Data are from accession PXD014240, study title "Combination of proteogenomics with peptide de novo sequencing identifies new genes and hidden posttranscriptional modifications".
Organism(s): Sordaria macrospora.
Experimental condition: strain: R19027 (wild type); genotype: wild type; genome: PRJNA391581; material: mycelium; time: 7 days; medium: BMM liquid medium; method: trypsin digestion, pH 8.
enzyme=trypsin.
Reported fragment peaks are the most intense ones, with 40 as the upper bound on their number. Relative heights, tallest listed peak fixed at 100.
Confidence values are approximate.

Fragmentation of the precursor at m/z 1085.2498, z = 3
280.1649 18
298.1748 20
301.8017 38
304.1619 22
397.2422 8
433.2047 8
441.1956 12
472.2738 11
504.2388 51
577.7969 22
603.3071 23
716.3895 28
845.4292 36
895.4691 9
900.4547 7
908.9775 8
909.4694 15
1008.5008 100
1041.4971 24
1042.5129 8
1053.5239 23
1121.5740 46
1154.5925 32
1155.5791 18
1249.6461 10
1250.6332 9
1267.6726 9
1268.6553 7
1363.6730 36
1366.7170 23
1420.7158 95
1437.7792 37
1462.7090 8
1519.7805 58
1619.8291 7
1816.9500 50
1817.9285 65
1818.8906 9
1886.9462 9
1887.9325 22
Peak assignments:
- y2 +ER, 304.1619
- y3 +E, 433.2047
- y4 +A, 504.2388
- y5 +V, 603.3071
- y6 +L, 716.3895
- y7 +E, 845.4292
- y8 +Y, 1008.5008
- y9 +L, 1121.5740
- y10 +Q, 1249.6461
- y11 +N, 1363.6730
- y12 +G, 1420.7158
- y13 +V, 1519.7805
- y16 +PTV, 1816.9500
- y16(2+), 908.9775
- b4, 472.2738
- b9, 1041.4971
- b10 +L, 1154.5925
- b10(2+), 577.7969
- b11 +L, 1267.6726
- b13 +VA, 1437.7792
- y16-NH3(2+), 900.4547
- b11-NH3, 1250.6332
- b25-H2O(2+), 1366.7170
- internal PTV-H2O, 280.1649
- internal PTV, 298.1748
- internal PTVV, 397.2422
- internal PDID, 441.1956
Best match: TLKEPDIDELLVAPTVVGNQLYELVAEER (0.99)
Formula: C145H237N35O49 | Monoisotopic mass: 3252.7129 Da | Backbone bonds with an ion: 17 of 28 | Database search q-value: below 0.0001 | Protein match: Uncharacterized protein (SMACR_08991, A0A8S9A203) | Taxon: Sordaria macrospora | Measured neutral mass: 3252.728 Da